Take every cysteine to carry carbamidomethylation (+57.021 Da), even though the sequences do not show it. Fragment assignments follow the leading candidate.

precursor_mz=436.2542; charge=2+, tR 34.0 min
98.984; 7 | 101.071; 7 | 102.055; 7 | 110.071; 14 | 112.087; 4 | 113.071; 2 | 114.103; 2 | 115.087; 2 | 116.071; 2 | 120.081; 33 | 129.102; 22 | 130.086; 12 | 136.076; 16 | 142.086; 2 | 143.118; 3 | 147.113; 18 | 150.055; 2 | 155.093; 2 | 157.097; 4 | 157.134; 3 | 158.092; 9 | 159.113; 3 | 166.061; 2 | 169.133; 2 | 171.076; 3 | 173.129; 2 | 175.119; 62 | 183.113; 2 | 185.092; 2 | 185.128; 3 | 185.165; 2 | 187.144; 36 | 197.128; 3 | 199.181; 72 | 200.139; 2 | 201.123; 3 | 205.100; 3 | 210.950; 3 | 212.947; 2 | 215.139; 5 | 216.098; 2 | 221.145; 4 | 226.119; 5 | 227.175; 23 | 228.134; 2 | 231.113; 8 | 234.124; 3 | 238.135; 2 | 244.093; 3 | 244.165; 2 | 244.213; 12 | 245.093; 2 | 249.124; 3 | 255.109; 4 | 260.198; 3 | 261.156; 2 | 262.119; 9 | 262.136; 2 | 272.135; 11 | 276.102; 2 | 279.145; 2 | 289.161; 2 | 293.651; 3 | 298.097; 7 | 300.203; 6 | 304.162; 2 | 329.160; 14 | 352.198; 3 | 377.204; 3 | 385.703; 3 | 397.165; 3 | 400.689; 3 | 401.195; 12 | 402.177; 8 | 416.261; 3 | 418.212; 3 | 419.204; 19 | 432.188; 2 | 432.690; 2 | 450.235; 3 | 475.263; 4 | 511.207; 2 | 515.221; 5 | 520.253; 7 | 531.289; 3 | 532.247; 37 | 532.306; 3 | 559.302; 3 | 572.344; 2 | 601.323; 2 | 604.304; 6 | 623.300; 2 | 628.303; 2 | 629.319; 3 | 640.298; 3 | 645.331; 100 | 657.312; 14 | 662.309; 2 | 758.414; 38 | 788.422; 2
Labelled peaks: 175.119 y1; 304.162 y2; 532.247 y4; 645.331 y5; 758.414 y6; 227.175 b2; 158.092 y1-NH3; 515.221 y4-NH3; 628.303 y5-NH3; 199.181 a2; 200.139 int. IN-CO; 216.098 int. NE-CO; 228.134 int. IN; 244.093 int. NE; 102.055 imm. E; 112.087 imm. R-NH3
Best hit: ILINNER - 99%
Molecular formula: C37H66N12O12
Calculated mass: 870.4923 Da
Mass error: +1.8 ppm
Cleavages seen: 5 of 6
Source protein: TPR1-like CTLH-containing domain-containing protein (EHI_138520, C4M3J4)
Residues: 168-174
Organism: Entamoeba histolytica
Precursor neutral mass: 870.494 Da
Stretches of unproven order: none

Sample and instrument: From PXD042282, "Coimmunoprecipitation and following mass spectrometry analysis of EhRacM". Source species: Entamoeba histolytica HM-1:IMSS. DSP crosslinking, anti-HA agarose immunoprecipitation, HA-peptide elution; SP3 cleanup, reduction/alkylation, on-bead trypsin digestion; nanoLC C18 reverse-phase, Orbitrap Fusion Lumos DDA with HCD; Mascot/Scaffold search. Conditions of this sample: strain: HM-1:IMSS; material: trophozoites; genotype: empty vector (pEhEx-HA mock); treatment: DSP crosslinking; medium: BIS medium; extract: anti-HA co-immunoprecipitation eluate. The protease used was trypsin. Instrument | Orbitrap Fusion Lumos.